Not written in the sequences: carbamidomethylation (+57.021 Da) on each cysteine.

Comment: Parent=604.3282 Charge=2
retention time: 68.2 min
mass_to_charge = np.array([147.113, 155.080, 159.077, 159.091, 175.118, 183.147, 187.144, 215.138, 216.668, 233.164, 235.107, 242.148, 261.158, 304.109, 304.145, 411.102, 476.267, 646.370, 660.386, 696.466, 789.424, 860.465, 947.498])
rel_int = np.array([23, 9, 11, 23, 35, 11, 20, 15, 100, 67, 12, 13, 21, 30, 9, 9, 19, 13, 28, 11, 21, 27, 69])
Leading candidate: FLSAEAIGIMR
Certainty: confident, 99%
Chemical formula: C54H90N14O15S
Mass error: -1.0 ppm
Bonds covered: 6 of 10
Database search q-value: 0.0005
From protein: Serine/threonine-protein kinase N1 (PKN1, A1A4I4)
Residues: 839-849
Species: Bos taurus
Measured neutral mass: 1206.642 Da
Order not fixed by the main ion series: F1-L2, A4-E5, A6-I7, I9-M10
Assignments:
y1 175.118
y4 476.267
y6 660.386
y8 860.465
y9 947.498
b2 261.158
b8 789.424
a2 233.164
internal-SA 159.077
internal-AIG 242.148

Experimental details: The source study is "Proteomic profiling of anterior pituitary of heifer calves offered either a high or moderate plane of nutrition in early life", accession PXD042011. Sample: Bos taurus. Recorded for this sample: material: anterior pituitary; time: 21 weeks of age. The protein sample was treated with trypsin for digestion. The mass spectrometer used was Q Exactive HF, with HCD as the fragmentation method.